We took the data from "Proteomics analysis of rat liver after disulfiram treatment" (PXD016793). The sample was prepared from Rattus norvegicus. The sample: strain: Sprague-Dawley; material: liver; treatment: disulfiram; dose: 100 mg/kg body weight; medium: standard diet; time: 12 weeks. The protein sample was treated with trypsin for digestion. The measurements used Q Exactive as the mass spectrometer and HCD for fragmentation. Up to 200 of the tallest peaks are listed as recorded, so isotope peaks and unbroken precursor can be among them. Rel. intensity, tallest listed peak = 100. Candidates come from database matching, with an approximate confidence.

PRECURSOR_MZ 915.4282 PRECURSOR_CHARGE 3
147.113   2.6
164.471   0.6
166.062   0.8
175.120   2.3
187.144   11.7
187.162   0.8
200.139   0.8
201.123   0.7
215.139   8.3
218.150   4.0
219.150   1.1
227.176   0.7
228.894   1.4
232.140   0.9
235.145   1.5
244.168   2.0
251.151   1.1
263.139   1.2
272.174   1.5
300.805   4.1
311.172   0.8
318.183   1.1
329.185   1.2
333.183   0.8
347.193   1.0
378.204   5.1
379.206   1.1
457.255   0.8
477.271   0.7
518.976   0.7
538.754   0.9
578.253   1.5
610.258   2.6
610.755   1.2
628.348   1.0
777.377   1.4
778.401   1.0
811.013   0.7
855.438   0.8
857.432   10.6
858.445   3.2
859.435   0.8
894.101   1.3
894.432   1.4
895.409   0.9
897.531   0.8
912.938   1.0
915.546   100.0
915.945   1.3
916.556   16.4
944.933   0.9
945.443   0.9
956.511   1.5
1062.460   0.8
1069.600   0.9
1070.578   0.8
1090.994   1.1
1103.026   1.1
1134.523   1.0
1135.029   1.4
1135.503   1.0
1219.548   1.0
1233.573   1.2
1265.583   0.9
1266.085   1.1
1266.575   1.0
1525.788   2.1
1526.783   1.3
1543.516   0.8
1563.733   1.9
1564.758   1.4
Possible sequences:
1) TIYVSGQIGM[Oxidation]DPSSGQLVPGGVAEEAK with a calcium ion in place of two protons (+37.947 Da) (unlocalised) | 40%
Interpreted peaks: 147.113 -> y1 | 187.144 -> a2 | 200.139 -> y2-H2O | 201.123 -> y2-NH3 | 215.139 -> b2 | 218.150 -> y2 | 235.145 -> int. YV-CO | 263.139 -> int. YV | 311.172 -> int. VPGG | 329.185 -> y3-H2O | 347.193 -> y3 | 378.204 -> b3 | 379.206 -> b3 M+1 | 477.271 -> b4 | 857.432 -> y9 | 894.101 -> precursor-CH4SO³⁺ | 894.432 -> precursor-CH4SO³⁺ M+1 | 956.511 -> y10 | 1069.600 -> y11 | 1090.994 -> y22²⁺ | 1134.523 -> y23²⁺ | 1135.029 -> y23²⁺ M+1 | 1233.573 -> y25-CH4SO²⁺ | 1265.583 -> y25²⁺ | 1266.085 -> y25²⁺ M+1 | 1525.788 -> y16 | 1526.783 -> y16 M+1